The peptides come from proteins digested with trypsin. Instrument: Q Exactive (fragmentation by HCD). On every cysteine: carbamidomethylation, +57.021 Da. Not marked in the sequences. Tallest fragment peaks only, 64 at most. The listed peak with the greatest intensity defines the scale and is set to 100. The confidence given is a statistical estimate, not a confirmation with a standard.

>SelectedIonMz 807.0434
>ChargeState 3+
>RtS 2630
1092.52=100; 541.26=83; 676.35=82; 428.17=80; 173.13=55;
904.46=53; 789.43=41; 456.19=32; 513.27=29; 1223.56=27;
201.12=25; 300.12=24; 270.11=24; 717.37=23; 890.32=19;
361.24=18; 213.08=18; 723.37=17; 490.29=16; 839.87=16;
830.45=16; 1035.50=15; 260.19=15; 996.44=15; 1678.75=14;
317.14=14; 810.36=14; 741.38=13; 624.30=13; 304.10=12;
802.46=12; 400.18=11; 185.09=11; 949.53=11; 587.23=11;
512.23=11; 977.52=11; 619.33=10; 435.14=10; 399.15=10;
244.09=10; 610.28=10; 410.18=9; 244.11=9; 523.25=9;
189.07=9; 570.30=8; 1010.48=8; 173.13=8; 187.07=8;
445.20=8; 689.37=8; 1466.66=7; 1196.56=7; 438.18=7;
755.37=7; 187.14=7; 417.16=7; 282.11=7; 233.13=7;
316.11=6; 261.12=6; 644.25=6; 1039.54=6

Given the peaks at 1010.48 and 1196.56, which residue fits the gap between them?
Between the peaks lies a gap of 186.08, matching tryptophan (W), for which the residue mass is 186.08.

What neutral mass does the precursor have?
By the relation M = (m/z − 1.00728) × 3, M is 2418.108 Da.

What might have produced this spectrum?
TVPSDQIPDGWMGMDIGEETIK
How sure: 99%
Also possible: none in contention

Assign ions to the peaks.
173.13 = a2, 185.09 = internal PS, 201.12 = b2, 213.08 = internal PD, 244.09 = internal DQ, 244.11 = internal GW, 260.19 = y2, 270.11 = internal PDG, 282.11 = internal PSD-H2O, 300.12 = internal PSD, 304.10 = internal GMD, 316.11 = internal GEE, 361.24 = y3, 428.17 = internal PSDQ, 435.14 = internal MGMD, 456.19 = internal PDGW, 490.29 = y4, 541.26 = internal PSDQI, 587.23 = internal PDGWM, 610.28 = b6-H2O, 619.33 = y5, 644.25 = internal PDGWMG, 676.35 = y6, 723.37 = b7-H2O, 741.38 = b7, 789.43 = y7, 839.87 = y15 2+, 904.46 = y8, 1010.48 = b10, 1035.50 = y9, 1092.52 = y10, 1196.56 = b11, 1223.56 = y11, 1466.66 = y13, 1678.75 = y15

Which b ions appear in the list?
b2, b7, b10 and b11.